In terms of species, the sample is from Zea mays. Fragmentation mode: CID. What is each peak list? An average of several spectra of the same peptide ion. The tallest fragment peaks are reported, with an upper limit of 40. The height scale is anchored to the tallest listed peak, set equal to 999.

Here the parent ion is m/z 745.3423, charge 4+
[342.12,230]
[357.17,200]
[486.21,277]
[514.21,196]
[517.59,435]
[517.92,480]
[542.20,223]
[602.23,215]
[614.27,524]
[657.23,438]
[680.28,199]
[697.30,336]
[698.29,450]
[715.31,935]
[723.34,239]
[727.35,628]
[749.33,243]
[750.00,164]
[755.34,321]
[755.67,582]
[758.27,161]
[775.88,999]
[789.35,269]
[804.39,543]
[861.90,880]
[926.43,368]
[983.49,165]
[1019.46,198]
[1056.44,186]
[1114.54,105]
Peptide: IDQEQTPEDAEDGPPELMFIHGGHTSK 99%
Modifications: none
Elemental formula: C127H192N34O47S
Intensity explained: 87%
Backbone bonds with an ion: 14 of 26
Order taken from the database: I1-Q3, P7-E8, P15-L17, F19-I20, H21-K27
Assignments: y7 = 723.34, y9 +FI = 983.49, y10 +M = 1114.54, y13²⁺ +PEL = 727.35, y14²⁺ +P = 775.88, y14³⁺ = 517.59, y15²⁺ +G = 804.39, y16²⁺ +D = 861.90, y17²⁺ +E = 926.43, y19²⁺ +DA = 1019.46, y21³⁺ +PE = 755.34, b3 +IDQ = 357.17, b4 +E = 486.21, b5 +Q = 614.27, b6 +T = 715.31, b9 +PED = 1056.44, b6-H2O = 697.30, b6-NH3 = 698.29, PED internal = 342.12, PEDAE internal = 542.20, PEDAED internal = 657.23, y14³⁺+i = 517.92, y21³⁺+i = 755.67